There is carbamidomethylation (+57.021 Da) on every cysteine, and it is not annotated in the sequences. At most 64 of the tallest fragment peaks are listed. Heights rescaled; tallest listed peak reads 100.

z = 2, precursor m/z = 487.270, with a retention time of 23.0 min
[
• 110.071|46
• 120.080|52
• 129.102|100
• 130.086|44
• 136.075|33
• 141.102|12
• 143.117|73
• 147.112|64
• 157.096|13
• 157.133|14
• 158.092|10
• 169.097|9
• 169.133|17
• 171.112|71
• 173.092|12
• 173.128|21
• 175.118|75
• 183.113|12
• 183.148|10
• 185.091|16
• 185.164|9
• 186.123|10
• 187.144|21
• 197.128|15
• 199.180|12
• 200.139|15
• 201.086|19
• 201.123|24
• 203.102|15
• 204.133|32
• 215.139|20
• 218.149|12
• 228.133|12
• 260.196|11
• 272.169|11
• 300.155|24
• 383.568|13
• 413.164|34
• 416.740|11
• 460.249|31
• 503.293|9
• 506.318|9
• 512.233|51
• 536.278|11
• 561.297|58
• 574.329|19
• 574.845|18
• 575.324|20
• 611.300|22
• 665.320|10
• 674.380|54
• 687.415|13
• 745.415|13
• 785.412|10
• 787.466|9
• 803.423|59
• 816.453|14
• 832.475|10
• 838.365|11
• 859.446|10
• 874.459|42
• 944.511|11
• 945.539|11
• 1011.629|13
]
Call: VAELTGLDR, near certain
Elemental formula: C41H72N12O15
Theoretical neutral mass: 972.5240 Da
Share of listed intensity explained: 32%
Backbone bonds with an ion: 6 of 8
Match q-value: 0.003
Precursor neutral mass: 972.525 Da
Residues the ladder does not order: G6-D8
Peak assignments:
175.118	y1
460.249	y4
561.297	y5
674.380	y6
803.423	y7
874.459	y8
171.112	b2
300.155	b3
158.092	y1-NH3
785.412	y7-H2O
143.117	a2

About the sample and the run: Recorded for this sample: organism: human gut metagenome; material: feces (ex vivo cultured gut microbiota). Digestion was done with trypsin. Instrument and fragmentation method: Orbitrap Exploris 480, HCD.